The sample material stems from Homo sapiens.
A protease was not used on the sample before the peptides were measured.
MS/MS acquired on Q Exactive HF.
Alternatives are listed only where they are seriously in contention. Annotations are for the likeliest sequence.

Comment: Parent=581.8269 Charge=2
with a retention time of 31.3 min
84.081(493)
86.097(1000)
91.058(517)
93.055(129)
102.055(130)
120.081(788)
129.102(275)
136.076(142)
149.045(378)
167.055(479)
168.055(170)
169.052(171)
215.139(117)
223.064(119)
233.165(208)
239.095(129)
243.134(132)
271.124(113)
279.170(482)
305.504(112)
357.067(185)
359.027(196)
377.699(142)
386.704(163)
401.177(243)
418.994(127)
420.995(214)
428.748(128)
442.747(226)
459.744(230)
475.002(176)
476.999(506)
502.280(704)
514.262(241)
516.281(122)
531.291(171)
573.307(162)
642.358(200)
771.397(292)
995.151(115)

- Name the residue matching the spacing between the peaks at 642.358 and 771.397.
  Measured gap 129.039 versus residue mass 129.043: a match to glutamate (E).

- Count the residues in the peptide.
  The peptide has 9 residues.

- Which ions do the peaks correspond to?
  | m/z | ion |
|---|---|
| 279.170 | y2 +FL |
| 401.177 | b3 +RED |
| 514.262 | b4 +I |
| 642.358 | b5 +K |
| 771.397 | b6 +E |
| 442.747 | b7++ +L |
| 516.281 | b8++ +F |
| 573.307 | parent-NH3++ |
| 84.081 | imm(K-NH3) |
| 86.097 | imm(L/I) |
| 102.055 | imm(E) |
| 120.081 | imm(F) |

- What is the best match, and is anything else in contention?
  REDIKELFL
Assignment confidence: 0.99